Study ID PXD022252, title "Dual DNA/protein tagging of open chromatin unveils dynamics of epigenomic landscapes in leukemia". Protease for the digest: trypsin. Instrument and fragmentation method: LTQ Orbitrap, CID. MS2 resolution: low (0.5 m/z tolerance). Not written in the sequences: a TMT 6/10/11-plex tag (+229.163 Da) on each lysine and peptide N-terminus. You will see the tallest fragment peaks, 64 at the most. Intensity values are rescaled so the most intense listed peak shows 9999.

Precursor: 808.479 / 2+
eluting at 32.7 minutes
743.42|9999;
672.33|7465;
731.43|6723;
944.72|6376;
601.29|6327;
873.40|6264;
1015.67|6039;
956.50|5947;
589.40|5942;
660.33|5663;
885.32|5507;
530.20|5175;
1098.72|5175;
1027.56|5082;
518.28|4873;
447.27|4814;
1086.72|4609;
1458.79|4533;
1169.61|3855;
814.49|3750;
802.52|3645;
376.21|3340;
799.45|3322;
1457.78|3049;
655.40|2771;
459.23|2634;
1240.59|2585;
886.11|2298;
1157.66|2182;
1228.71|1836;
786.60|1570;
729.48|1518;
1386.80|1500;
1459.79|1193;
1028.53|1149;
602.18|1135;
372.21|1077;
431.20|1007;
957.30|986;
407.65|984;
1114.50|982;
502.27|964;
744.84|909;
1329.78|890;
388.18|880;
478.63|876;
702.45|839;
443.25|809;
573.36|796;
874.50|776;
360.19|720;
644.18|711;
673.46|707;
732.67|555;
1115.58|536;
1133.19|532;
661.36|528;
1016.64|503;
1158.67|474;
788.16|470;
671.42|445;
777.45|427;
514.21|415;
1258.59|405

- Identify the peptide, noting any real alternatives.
  SAAAAAAAAAAAAAK
Reliability: 0.99
Other candidates: none

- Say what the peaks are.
  b7	743.42
b6	672.33
y6	731.43
y9	944.72
b5	601.29
y8	873.40
y10	1015.67
b10	956.50
y4	589.40
y5	660.33
b9	885.32
b4	530.20
b12	1098.72
b11	1027.56
y3	518.28
y2	447.27
y11	1086.72
b13	1169.61
b8	814.49
y7	802.52
y1	376.21
parent-H2O++	799.45
b3	459.23
b14	1240.59
y12	1157.66
y13	1228.71
b11 isotope	1028.53
b5 isotope	602.18
a3	431.20
a4	502.27
b2	388.18
a5	573.36
y8 isotope	874.50
a2	360.19
b6 isotope	673.46
y5 isotope	661.36
y10 isotope	1016.64
y12 isotope	1158.67

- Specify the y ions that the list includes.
  y1, y2, y3, y4, y5, y6, y7, y8, y9, y10, y11, y12 and y13.

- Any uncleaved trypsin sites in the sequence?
  None present.

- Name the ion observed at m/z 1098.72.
  m/z 1098.72 is due to b12, that is, the first 12 residues (SAAAAAAAAAAA), charge 1+.

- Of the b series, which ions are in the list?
  b2, b3, b4, b5, b6, b7, b8, b9, b10, b11, b12, b13 and b14.